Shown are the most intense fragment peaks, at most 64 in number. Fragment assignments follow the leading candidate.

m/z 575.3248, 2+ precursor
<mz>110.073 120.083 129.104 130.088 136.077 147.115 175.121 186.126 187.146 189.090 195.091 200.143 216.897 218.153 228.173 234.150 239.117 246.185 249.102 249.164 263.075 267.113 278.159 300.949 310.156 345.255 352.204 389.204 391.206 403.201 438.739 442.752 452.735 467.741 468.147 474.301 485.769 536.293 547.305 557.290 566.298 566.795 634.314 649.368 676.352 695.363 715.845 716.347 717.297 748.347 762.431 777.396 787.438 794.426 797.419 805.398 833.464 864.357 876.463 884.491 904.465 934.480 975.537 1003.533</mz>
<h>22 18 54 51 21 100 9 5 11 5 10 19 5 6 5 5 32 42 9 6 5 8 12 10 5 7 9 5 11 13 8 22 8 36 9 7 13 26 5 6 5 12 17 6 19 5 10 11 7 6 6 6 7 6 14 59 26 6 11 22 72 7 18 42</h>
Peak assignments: 147.115 [y1]; 246.185 [y2]; 345.255 [y3]; 474.301 [y4]; 676.352 [b5]; 805.398 [b6]; 403.201 [b6²⁺]; 904.465 [b7]; 452.735 [b7²⁺]; 1003.533 [b8]; 129.104 [y1-H2O]; 130.088 [y1-NH3]; 228.173 [y2-H2O]; 249.164 [a2]; 777.396 [a6]; 975.537 [a8]; 136.077 [Y immonium]
Candidate peptides:
- YLRQDEVVK - high, 95%
PTMs: none; Calculated monoisotopic mass: 1148.6190 Da; Explained intensity: 50%; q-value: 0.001; Measured neutral mass: 1148.635 Da

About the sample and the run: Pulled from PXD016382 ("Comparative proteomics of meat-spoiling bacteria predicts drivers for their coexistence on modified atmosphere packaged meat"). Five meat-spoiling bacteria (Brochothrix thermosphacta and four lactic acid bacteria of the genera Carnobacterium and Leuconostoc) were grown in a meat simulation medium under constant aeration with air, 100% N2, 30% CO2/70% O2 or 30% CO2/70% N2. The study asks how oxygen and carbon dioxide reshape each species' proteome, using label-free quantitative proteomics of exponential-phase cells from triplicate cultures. The sample: material: bacterial cells; medium: meat simulation medium; time: exponential growth phase. Protease used: trypsin. Instrument = Q Exactive HF-X; fragmentation = HCD.